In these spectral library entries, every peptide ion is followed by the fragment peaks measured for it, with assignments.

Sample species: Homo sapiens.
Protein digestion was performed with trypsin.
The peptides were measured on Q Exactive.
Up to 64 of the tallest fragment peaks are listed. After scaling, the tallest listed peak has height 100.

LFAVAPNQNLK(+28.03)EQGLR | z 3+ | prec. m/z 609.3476
158.09/1% "y1-NH3"|159.09/1%|171.11/5% "int AV"|172.07/1%|175.12/4% "y1"|186.12/3%
191.12/1% "int FA-CO"|197.13/1%|199.18/1%|201.12/1%|212.10/1% "int PN"|214.12/3%
219.11/4% "int FA"|233.16/23% "a2"|239.10/1%|242.15/3% "int AVA"|261.16/21% "b2"|318.18/2% "int FAV"
332.20/12% "b3"|355.07/4%|442.25/1%|473.28/2% "y4"|503.26/2%|557.32/2% "y9 2+"
602.32/3% "y5"|605.82/1%|703.38/2%|722.33/2%|750.43/2%|758.46/2% "y6"
775.43/2%|817.45/1% "b15-H2O 2+"|828.43/2%|871.54/2% "y7"|892.44/3%|941.52/2%
985.58/4% "y8"|1005.51/2%|1113.65/3% "y9"|1227.68/12% "y10"|1238.66/3%|1307.70/8% "y11-NH3"
1324.72/8%|1324.73/100% "y11"|1378.74/6% "y12-NH3"|1395.77/68% "y12"|1494.84/21% "y13"|1565.88/41% "y14"
1712.94/5% "y15"
Estimated probability: 90%

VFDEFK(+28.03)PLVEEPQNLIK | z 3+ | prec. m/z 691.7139
159.09/3%|175.12/3%|201.12/7%|213.09/6%|219.15/62% "a2"|226.12/11% "int PQ"
228.14/3% "int NL"|247.14/14% "b2"|258.18/8%|260.20/10% "y2"|263.10/4% "int FD"|267.15/12%
276.10/6%|284.12/5%|287.18/6%|295.14/7%|340.16/23% "int PQN"|356.72/4% "y6 2+"
362.17/3% "b3"|373.28/4% "y3"|392.15/4% "int FDE"|429.25/6%|433.25/6% "int EFK(+28.03)"|453.25/11% "int PQNL"
487.33/8% "y4"|520.28/6%|548.27/29% "int DEFK(+28.03)"|560.29/14%|659.36/10%|695.33/16%
712.43/45% "y6"|730.40/16%|758.40/7%|784.40/7%|792.96/3%|794.41/11% "b6"
841.47/11% "y7"|845.42/23%|856.49/10% "y14 2+"|858.46/8%|871.49/6%|905.48/13% "y15-NH3 2+"
942.47/57%|970.51/15% "y8"|986.52/12% "b8-H2O"|1000.53/4%|1001.55/3%|1004.54/9% "b8"
1005.55/6%|1069.60/6% "y9"|1103.63/4% "b9"|1104.62/3%|1115.57/24%|1133.60/4%
1262.64/15%|1279.73/35% "y11"|1340.68/9%|1435.85/6% "y12"|1454.73/8%|1454.74/5%
1582.93/25% "y13"|1712.96/23%|1826.99/100% "y15"|1974.05/59% "y16"
Estimated probability: 90%